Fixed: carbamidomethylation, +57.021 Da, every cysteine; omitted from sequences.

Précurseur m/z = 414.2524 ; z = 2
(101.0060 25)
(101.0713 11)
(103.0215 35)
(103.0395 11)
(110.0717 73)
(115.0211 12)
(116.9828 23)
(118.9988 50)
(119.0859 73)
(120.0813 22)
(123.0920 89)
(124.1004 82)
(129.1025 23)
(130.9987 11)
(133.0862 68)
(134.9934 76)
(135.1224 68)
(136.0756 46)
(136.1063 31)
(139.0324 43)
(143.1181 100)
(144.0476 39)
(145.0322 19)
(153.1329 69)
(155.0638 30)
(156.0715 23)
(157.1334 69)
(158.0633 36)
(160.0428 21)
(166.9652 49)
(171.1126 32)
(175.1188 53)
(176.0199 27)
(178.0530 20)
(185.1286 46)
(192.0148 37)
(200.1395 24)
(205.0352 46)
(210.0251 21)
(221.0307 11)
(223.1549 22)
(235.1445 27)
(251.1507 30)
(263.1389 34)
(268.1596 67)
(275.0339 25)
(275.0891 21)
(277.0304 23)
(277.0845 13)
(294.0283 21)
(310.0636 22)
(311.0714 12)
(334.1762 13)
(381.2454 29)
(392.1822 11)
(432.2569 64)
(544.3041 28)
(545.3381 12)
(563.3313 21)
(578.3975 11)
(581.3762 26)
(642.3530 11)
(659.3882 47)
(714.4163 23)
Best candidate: LAVYIDK(+6.02) (0.99)
PTMs: a heavy SILAC label on K7; Elemental formula: C33[13C]6H64N8O11; Mass error: +0.8 ppm; Explained intensity: 21%; Bonds covered: 6 of 6; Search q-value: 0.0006; Organism: Mus musculus; Precursor neutral mass: 826.490 Da; Order not fixed by the main ion series: none
Assignments: 135.1224 -> y1-H2O | 136.0756 -> Imm-Y | 136.1063 -> y1-NH3 | 153.1329 -> y1 | 157.1334 -> a2 | 185.1286 -> b2 | 268.1596 -> y2 | 381.2454 -> y3 | 544.3041 -> y4 | 714.4163 -> y6

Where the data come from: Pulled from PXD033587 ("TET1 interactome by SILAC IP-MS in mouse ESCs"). The origin of the sample is Mus musculus. Sample details: material: embryonic stem cells; silac mix: Tet1 FLAG IP (light) vs empty vector IP (heavy). Proteins were subjected to digestion with trypsin. Instrument and fragmentation method: LTQ Orbitrap Velos, HCD.